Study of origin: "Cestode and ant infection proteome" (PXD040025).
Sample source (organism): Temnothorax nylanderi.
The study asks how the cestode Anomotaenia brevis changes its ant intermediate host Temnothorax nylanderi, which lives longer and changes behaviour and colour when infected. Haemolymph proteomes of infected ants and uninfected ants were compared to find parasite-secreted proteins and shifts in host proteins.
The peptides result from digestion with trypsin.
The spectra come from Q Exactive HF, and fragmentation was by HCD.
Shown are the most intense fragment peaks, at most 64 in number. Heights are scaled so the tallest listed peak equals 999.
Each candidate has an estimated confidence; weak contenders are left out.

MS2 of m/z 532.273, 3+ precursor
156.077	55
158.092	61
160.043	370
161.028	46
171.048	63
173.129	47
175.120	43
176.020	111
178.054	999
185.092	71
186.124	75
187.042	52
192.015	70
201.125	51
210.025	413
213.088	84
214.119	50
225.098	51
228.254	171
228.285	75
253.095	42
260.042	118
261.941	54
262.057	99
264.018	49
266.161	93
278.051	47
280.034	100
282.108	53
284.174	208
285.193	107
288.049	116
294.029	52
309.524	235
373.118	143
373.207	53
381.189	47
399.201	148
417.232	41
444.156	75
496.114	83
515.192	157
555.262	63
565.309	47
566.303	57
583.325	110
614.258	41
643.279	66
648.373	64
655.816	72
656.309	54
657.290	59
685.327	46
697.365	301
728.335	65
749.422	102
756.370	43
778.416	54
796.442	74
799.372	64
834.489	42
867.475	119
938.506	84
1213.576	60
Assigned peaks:
m/z 284.174: y2
m/z 399.201: y3
m/z 583.325: y5
m/z 697.365: y6
m/z 796.442: y7
m/z 867.475: y8
m/z 938.506: y9
m/z 1213.576: y11
m/z 655.816: y12++
m/z 285.193: b2
m/z 657.290: b5
m/z 728.335: b6
m/z 799.372: b7
m/z 266.161: y2-H2O
m/z 381.189: y3-H2O
m/z 565.309: y5-H2O
m/z 566.303: y5-NH3
m/z 778.416: y7-H2O
m/z 373.118: internal-PDC[+57.0215]
m/z 444.156: internal-PDC[+57.0215]A
m/z 515.192: internal-PDC[+57.0215]AA
First choice: LK[+43.0058]PDC[+57.0215]AAVNAIDHK - 60%; [+43.0058]-LKPDC[+57.0215]AAVNAIDHK - 30%
The fragments leave the site open.